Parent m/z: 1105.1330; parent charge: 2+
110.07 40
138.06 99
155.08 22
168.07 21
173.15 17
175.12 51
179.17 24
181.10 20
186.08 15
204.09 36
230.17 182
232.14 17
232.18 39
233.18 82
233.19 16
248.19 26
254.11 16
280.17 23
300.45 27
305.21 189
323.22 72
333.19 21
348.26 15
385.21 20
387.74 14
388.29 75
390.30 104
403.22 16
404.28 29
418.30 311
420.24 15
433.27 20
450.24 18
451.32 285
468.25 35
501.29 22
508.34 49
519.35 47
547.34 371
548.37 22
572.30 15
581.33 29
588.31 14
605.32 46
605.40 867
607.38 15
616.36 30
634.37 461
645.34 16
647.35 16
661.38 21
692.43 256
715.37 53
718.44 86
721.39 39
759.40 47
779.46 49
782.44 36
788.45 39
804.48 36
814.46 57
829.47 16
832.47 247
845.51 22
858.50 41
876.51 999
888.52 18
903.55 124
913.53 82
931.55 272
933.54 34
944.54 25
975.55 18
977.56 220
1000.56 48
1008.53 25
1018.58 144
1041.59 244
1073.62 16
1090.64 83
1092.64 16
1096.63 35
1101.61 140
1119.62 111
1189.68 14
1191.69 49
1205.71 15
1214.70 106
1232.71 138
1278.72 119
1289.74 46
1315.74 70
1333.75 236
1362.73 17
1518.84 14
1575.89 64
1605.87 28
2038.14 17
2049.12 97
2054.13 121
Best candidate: [+304.2071]-LESPTVSTLTPSSPGK[+304.2071] - almost certain, 99%
Mods: a TMTpro tag on the N-terminus and a TMTpro tag on K16; Theoretical neutral mass: 2208.2499 Da; Precursor error: +0.7 ppm; Share of listed intensity explained: 74%; Cleavages seen: 14 of 15; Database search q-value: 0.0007; Taxon: Homo sapiens; Measured neutral mass: 2208.251 Da; Order not shown by the fragments: P4-T5
Peak labels: 155.08 int(PG); 305.21 cleaved tag; 385.21 int(SPTV); 390.30 a1; 403.22 int(STLT); 418.30 b1; 451.32 y1; 508.34 y2; 519.35 a2; 547.34 b2; 605.40 y3; 616.36 b3-H2O; 634.37 b3; 692.43 y4; 779.46 y5; 788.45 y13++; 804.48 a5; 814.46 b5-H2O; 832.47 b5; 858.50 y6-H2O; 876.51 y6; 903.55 a6; 913.53 b6-H2O; 931.55 b6; 977.56 y7; 1000.56 b7-H2O; 1018.58 b7; 1073.62 y8-NH3; 1090.64 y8; 1096.63 parent-NH3++; 1101.61 b8-H2O; 1119.62 b8; 1191.69 y9; 1214.70 b9-H2O; 1232.71 b9; 1278.72 y10; 1315.74 b10-H2O; 1333.75 b10; 1575.89 y13

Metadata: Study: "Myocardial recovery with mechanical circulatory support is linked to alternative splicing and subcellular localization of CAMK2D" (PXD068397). The sample was prepared from Homo sapiens. Digestion protease: trypsin. Data were collected on Q Exactive HF-X. These are deconvoluted peaks, so an ion of higher charge, the precursor included, can appear at its 1+ m/z.